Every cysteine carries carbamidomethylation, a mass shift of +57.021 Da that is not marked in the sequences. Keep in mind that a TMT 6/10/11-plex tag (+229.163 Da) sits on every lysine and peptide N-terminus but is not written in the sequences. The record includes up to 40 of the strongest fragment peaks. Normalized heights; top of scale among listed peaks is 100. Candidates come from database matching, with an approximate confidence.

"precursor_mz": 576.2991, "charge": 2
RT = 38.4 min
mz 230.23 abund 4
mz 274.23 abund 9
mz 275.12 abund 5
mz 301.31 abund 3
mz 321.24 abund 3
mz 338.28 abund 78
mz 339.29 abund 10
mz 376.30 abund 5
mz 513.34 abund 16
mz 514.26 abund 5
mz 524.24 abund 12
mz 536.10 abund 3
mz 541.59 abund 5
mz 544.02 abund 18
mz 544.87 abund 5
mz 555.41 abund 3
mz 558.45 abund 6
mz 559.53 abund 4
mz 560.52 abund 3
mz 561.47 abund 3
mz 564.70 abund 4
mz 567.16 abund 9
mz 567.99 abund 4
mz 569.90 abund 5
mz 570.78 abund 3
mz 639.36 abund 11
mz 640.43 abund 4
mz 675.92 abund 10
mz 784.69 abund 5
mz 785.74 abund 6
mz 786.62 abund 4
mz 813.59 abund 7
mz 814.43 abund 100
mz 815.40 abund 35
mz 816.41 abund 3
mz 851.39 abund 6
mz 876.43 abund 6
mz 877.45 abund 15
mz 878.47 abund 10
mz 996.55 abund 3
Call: APDSVDYR
Match confidence: likely
Alternatives: -
Measured neutral mass: 1150.584 Da
Ion assignments: [(301.31, "b1"), (321.24, "y2-NH3"), (338.28, "y2"), (513.34, "b3"), (514.26, "b3 iso1"), (567.16, "p-H2O++"), (639.36, "y5"), (640.43, "y5 iso1"), (814.43, "b6"), (815.40, "b6 iso1"), (851.39, "y7")]

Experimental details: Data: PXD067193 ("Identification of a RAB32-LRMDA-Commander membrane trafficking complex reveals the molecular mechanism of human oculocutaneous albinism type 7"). Taxonomy: Homo sapiens. Sample conditions: material: GFP-trap pulldown from cultured cells; treatment: GFP-trap pull-down; method: TMT 10plex, high-pH fractionated, SPS-MS3, Proteome Discoverer result file. Digestion protease: trypsin. Note that fragmentation was by CID. Fragments were measured at unit resolution, so match them within 0.5 m/z.